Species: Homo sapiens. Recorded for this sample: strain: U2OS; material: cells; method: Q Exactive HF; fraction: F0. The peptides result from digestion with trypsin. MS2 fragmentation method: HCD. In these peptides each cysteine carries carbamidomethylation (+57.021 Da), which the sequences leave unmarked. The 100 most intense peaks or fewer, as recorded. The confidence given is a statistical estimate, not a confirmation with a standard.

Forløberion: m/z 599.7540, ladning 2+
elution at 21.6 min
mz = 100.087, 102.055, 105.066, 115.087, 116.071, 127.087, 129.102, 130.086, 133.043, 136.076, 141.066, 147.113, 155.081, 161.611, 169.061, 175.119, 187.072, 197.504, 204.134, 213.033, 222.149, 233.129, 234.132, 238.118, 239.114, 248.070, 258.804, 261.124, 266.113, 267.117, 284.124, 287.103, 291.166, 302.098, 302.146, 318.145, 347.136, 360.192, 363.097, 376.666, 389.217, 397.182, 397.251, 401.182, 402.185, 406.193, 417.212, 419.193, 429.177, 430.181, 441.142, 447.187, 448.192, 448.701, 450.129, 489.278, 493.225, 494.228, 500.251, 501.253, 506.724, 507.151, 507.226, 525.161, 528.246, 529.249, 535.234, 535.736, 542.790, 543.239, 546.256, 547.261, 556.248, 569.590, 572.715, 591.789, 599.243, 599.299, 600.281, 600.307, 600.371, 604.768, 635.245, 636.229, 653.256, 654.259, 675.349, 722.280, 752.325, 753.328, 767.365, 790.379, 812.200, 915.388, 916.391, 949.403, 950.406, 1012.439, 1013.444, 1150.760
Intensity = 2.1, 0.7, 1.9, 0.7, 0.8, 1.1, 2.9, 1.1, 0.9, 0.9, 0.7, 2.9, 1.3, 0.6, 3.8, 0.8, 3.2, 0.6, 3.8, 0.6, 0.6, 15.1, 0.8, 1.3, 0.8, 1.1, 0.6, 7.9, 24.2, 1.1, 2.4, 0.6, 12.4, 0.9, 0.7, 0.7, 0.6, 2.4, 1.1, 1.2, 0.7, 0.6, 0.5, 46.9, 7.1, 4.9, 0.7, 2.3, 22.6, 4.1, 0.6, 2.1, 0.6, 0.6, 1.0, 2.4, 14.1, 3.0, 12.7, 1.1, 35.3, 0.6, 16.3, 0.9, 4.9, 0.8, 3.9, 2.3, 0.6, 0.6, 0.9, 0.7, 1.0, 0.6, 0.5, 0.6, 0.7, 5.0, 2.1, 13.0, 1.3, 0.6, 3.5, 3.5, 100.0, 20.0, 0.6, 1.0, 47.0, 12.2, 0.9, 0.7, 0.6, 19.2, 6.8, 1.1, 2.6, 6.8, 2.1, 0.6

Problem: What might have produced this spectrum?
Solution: EGPYVCSDSGK
Est. probability: 0.99

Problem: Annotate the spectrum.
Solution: 102.055 a1 | 127.087 int(GP-CO) | 129.102 y1-H2O | 130.086 y1-NH3 | 133.043 imm. C(cam) | 136.076 imm. Y | 147.113 y1 | 155.081 int(GP) | 169.061 b2-H2O | 187.072 b2 | 204.134 y2 | 233.129 int(PY-CO) | 234.132 int(PY-CO) iso1 | 248.070 int(CS) | 261.124 int(PY) | 266.113 b3-H2O | 267.117 b3-H2O iso1 | 284.124 b3 | 291.166 y3 | 318.145 int(GPY) | 347.136 int(VCS) | 360.192 int(PYV) | 363.097 int(CSD) | 376.666 y7++ | 406.193 y4 | 417.212 int(GPYV) | 419.193 a4 | 429.177 b4-H2O | 430.181 b4-H2O iso1 | 447.187 b4 | 448.192 b4 iso1 | 450.129 int(CSDS) | 493.225 y5 | 494.228 y5 iso1 | 506.724 y9++ | 507.226 y9++ iso1 | 528.246 b5-H2O | 529.249 b5-H2O iso1 | 535.234 y10++ | 535.736 y10++ iso1 | 546.256 b5 | 635.245 y6-H2O | 636.229 y6-NH3 | 653.256 y6 | 654.259 y6 iso1 | 722.280 int(PYVCSD) | 752.325 y7 | 753.328 y7 iso1 | 915.388 y8 | 916.391 y8 iso1 | 1012.439 y9 | 1013.444 y9 iso1

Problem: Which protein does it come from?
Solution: Zinc finger protein 776 (ZNF776, Q68DI1), residues 233 to 243.

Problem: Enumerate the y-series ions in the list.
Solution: y1, y2, y3, y4, y5, y6, y7, y8, y9 and y10.